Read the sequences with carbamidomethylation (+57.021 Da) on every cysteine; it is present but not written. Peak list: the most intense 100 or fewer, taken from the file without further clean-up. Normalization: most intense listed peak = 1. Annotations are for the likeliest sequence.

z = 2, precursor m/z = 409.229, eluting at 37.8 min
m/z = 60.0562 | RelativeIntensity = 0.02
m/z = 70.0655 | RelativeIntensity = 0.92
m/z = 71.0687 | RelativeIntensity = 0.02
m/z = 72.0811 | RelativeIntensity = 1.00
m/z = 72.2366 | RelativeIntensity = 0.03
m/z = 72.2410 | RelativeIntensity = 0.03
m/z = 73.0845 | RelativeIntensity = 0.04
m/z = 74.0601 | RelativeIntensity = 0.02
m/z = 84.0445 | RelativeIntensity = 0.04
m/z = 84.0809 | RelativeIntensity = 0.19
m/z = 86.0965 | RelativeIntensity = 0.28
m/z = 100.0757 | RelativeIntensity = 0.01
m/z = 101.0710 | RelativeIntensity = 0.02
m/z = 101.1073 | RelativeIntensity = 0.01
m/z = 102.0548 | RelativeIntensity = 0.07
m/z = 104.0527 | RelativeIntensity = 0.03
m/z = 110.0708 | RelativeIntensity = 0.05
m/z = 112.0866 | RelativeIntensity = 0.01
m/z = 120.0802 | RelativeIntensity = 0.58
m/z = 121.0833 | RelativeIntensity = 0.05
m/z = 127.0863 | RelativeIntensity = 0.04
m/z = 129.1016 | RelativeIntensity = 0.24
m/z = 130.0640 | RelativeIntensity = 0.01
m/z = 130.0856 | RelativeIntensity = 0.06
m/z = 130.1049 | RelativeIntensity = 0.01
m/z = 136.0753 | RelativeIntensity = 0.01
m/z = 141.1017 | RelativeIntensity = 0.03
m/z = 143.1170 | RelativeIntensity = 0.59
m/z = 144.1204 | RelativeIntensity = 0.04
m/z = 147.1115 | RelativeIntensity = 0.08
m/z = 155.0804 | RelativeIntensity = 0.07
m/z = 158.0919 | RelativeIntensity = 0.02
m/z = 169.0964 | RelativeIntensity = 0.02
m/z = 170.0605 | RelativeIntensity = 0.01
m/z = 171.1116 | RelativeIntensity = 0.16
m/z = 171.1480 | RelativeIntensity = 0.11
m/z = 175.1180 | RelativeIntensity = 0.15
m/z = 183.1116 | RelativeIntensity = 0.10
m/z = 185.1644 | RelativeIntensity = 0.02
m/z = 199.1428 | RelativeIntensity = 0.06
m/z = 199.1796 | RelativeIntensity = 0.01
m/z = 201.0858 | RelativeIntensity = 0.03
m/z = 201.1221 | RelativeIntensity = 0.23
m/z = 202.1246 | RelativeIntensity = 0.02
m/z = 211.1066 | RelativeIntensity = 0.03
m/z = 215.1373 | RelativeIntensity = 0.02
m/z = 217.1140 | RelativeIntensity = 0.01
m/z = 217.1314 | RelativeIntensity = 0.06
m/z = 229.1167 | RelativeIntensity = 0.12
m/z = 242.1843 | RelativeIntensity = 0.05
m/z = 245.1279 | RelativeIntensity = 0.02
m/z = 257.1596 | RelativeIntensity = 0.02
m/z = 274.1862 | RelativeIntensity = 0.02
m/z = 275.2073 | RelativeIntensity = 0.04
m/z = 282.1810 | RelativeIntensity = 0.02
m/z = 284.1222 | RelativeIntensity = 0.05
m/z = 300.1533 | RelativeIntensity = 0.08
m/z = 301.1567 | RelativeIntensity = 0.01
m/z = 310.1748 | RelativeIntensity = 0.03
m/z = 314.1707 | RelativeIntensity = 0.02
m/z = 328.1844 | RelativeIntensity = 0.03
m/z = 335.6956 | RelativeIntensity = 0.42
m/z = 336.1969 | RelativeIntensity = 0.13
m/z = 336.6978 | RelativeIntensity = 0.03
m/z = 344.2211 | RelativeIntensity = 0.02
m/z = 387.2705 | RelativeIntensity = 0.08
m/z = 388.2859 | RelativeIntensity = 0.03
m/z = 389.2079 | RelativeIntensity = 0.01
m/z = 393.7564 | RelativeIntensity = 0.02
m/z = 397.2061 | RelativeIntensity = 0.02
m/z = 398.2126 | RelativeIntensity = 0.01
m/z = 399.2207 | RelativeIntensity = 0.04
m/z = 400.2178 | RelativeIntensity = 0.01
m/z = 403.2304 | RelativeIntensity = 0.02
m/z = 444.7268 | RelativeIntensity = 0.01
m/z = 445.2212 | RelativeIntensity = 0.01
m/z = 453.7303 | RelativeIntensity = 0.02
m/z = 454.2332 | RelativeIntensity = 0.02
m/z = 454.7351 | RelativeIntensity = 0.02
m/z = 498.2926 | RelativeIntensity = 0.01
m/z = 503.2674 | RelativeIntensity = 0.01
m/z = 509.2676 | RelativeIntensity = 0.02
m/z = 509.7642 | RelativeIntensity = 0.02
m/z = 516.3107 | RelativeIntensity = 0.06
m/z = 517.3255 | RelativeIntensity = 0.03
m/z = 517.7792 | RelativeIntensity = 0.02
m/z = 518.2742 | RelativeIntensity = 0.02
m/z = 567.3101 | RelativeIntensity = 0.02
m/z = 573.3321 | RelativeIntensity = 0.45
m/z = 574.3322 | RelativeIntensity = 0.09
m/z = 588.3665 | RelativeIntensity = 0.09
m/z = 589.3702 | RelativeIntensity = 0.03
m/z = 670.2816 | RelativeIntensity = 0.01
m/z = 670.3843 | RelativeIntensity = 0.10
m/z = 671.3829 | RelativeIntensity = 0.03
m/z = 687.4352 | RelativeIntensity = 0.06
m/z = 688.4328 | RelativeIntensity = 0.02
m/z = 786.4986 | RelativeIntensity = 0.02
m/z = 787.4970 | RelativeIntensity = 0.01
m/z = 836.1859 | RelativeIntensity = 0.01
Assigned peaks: 175.1180 (y1 +R); 274.1862 (y2 +V); 387.2705 (y3 +L); 516.3107 (y4 +E); 573.3321 (y5 +G); 670.3843 (y6 +P); 335.6956 (y6^2+); 245.1279 (b2 +FP); 158.0919 (y1-NH3); 257.1596 (y2-NH3); 217.1314 (a2); 127.0863 (internal-PG-CO); 155.0804 (internal-PG); 284.1222 (internal-PGE); 300.1533 (internal-GEL); 397.2061 (internal-PGEL); 399.2207 (internal-GELV); 70.0655 (P immonium); 72.0811 (V immonium); 84.0445 (E-H2O immonium); 86.0965 (L/I immonium); 102.0548 (E immonium); 112.0866 (R-NH3 immonium); 120.0802 (F immonium); 71.0687 (P immonium isotope); 73.0845 (V immonium isotope); 121.0833 (F immonium isotope); 301.1567 (internal-GEL isotope); 336.1969 (y6^2+ isotope); 336.6978 (y6^2+ 2nd isotope); 574.3322 (y5 isotope); 671.3829 (y6 isotope)
Rank 1: FPGELVR 99%
Modifications: none
Calculated mass: 816.4494 Da
Matched intensity: 61%
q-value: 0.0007
Protein: Polymerase nucleotidyl transferase domain-containing protein (NITMOv2_0578, A0A0K2G834)
Position in protein: 22-28
Measured neutral mass: 816.443 Da
Order not fixed by the main ion series: none

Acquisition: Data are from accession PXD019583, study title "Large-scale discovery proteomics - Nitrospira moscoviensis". The biological material was derived from Nitrospira moscoviensis. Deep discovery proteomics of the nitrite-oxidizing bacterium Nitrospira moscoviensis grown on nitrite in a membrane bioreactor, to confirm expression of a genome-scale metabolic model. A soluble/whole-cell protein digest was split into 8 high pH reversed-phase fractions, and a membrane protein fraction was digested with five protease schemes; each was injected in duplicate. Sample conditions: run type: fraction series; strain: M-1; genome: NZ_CP011801.1; material: cells; medium: NOB mineral salts medium with nitrite; setting: membrane bioreactor, steady state; extract: soluble protein fraction, high pH reversed-phase fractionated; fraction: high pH fraction 4. For digestion, trypsin was used. Which instrument? Q Exactive.